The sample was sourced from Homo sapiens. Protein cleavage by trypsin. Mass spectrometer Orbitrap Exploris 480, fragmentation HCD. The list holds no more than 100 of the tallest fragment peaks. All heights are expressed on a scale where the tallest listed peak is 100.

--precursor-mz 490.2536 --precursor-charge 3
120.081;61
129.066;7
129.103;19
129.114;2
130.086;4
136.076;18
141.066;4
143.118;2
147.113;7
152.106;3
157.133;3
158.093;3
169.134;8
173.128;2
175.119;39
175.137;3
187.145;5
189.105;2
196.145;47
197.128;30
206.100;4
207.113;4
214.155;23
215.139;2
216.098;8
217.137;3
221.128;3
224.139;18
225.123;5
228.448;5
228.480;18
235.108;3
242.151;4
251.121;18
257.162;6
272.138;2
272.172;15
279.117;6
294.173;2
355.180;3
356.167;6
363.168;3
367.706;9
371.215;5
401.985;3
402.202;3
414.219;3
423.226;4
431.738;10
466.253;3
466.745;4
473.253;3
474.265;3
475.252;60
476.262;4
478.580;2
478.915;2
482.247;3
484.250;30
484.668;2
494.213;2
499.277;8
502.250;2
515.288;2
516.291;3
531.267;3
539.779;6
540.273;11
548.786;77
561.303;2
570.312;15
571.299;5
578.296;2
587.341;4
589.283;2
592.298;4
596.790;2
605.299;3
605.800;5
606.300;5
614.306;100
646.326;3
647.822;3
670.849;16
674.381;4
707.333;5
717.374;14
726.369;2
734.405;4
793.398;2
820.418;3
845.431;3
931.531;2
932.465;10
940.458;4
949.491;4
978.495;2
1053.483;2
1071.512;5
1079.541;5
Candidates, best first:
- QLMFSQFAQGRR (prob. 99%)
PTMs: none | Elemental formula: C64H101N21O17S | Calculated monoisotopic mass: 1467.7405 Da | Precursor error: -1.0 ppm | Backbone bonds with an ion: 8 of 11 | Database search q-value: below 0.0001 | Protein: Ubiquitin-associated domain-containing protein 2 (UBAC2, Q8NBM4)
What each peak is: 175.119 [y1 +R]; 587.341 [y5]; 294.173 [y5++]; 734.405 [y6 +F]; 367.706 [y6++]; 431.738 [y7++ +Q]; 949.491 [y8 +S]; 475.252 [y8++]; 548.786 [y9++ +F]; 614.306 [y10++ +M]; 670.849 [y11++ +L]; 242.151 [b2 +QL]; 647.822 [b11++]; 158.093 [y1-NH3]; 371.215 [y3-NH3]; 499.277 [y4-NH3]; 570.312 [y5-NH3]; 717.374 [y6-NH3]; 845.431 [y7-NH3]; 423.226 [y7-NH3++]; 932.465 [y8-NH3]; 1079.541 [y9-NH3]; 539.779 [y9-H2O++]; 540.273 [y9-NH3++]; 605.299 [y10-H2O++]; 605.800 [y10-NH3++]; 224.139 [b2-H2O]; 225.123 [b2-NH3]; 355.180 [b3-H2O]; 356.167 [b3-NH3]; 502.250 [b4-H2O]; 589.283 [b5-H2O]; 214.155 [a2]; 484.250 [parent-H2O+++]; 207.113 [FS-CO internal]; 216.098 [SQ internal]; 235.108 [FS internal]; 251.121 [MF-CO internal]; 279.117 [MF internal]; 363.168 [FSQ internal]; 120.081 [imm F]; 129.114 [imm R]; 606.300 [y10-NH3++ iso1]